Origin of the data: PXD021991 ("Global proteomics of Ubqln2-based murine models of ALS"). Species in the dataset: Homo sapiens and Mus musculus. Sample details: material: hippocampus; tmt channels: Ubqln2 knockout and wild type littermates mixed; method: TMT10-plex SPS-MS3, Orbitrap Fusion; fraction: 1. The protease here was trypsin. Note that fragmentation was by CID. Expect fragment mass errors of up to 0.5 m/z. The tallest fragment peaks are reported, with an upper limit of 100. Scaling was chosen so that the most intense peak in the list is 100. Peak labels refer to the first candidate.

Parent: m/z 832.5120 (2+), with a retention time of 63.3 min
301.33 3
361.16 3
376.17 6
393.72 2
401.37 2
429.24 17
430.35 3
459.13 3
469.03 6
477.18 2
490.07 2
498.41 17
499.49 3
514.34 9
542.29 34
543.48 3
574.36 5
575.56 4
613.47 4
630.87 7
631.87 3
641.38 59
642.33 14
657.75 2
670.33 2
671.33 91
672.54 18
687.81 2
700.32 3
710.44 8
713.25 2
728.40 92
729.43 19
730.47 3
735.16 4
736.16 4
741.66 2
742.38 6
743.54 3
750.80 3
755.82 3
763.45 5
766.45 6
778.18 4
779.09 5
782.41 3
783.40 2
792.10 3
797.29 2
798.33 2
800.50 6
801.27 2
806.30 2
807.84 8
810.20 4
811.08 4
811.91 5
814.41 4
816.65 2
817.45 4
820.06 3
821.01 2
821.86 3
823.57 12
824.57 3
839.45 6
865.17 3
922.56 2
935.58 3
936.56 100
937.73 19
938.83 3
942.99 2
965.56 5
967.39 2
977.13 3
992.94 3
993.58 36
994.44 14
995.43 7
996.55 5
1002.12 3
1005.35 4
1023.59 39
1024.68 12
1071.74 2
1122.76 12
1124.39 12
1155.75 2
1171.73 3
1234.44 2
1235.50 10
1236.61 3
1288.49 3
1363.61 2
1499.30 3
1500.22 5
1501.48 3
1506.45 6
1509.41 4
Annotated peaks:
376.17 → y1+ +K[+229.1629]
574.36 → y3+ +PT
671.33 → y4+ +P
742.38 → y5+ +A
839.45 → y6+ +P
936.56 → y7+ +P
1023.59 → y8+ +S
1122.76 → y9+ +V
301.33 → b1+ +[+229.1629]-A
429.24 → b2+ +Q
542.29 → b3+ +L
641.38 → b4+ +V
728.40 → b5+ +S
922.56 → b7+ +PP
993.58 → b8+ +A
710.44 → b5-H2O+
401.37 → a2+
514.34 → a3+
613.47 → a4+
965.56 → a8+
823.57 → parent-H2O++
430.35 → b2+ isotope
543.48 → b3+ isotope
642.33 → b4+ isotope
729.43 → b5+ isotope
743.54 → y5+ isotope
937.73 → y7+ isotope
994.44 → b8+ isotope
1024.68 → y8+ isotope
Leading candidate: [+229.1629]-AQLVSPPAPPTK[+229.1629]
Match confidence: very high, 99%
Formula: C71[13C]8H132N16[15N]2O20
Theoretical neutral mass: 1663.0074 Da
Matched intensity: 69%
Backbone bonds with an ion: 10 of 11
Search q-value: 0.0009
Protein match: WAS/WASL-interacting protein family member 3 (Wipf3, P0C7L0)
Protein positions: 207-218
Protein's organism: Mus musculus
Measured neutral mass: 1663.009 Da